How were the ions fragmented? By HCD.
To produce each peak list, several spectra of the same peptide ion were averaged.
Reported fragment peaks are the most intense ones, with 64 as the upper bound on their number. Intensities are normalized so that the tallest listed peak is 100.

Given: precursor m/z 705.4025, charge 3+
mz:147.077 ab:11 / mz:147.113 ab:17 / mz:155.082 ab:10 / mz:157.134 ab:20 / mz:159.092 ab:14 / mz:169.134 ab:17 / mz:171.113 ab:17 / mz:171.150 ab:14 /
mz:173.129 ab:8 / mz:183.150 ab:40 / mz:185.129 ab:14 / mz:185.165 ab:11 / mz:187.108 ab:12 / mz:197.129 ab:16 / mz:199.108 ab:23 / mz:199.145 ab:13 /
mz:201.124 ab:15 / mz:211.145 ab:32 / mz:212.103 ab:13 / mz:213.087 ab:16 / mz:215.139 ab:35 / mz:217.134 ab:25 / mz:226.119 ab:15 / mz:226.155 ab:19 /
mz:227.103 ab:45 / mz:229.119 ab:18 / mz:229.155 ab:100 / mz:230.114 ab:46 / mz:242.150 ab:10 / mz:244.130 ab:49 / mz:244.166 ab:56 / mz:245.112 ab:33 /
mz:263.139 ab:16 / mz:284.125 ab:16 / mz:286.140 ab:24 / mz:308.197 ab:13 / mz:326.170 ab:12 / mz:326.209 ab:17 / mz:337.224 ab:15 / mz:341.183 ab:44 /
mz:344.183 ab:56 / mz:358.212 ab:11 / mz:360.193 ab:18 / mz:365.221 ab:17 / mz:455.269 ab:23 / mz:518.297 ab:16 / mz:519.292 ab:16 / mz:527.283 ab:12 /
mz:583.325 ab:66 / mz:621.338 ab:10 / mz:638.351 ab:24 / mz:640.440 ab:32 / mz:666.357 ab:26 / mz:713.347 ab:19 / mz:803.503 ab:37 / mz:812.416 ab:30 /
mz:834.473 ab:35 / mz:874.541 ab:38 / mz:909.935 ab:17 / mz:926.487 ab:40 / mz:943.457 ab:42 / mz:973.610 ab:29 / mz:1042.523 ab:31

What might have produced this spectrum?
{"VADLQADVMVVVAYGLILPK": "99%"}

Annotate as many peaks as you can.
147.113 (y1); 171.113 (b2); 226.155 (y2-H2O); 244.166 (y2); 286.140 (b3); 527.283 (b5); 640.440 (y6); 713.347 (b7); 803.503 (y7); 812.416 (b8); 874.541 (y8); 943.457 (b9); 973.610 (y9); 1042.523 (b10)

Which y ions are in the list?
y1, y2, y6, y7, y8 and y9.

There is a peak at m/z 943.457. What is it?
At m/z 943.457 the ion is b9, which denotes the first 9 residues (VADLQADVM), charge 1+.

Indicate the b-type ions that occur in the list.
b2, b3, b5, b7, b8, b9 and b10.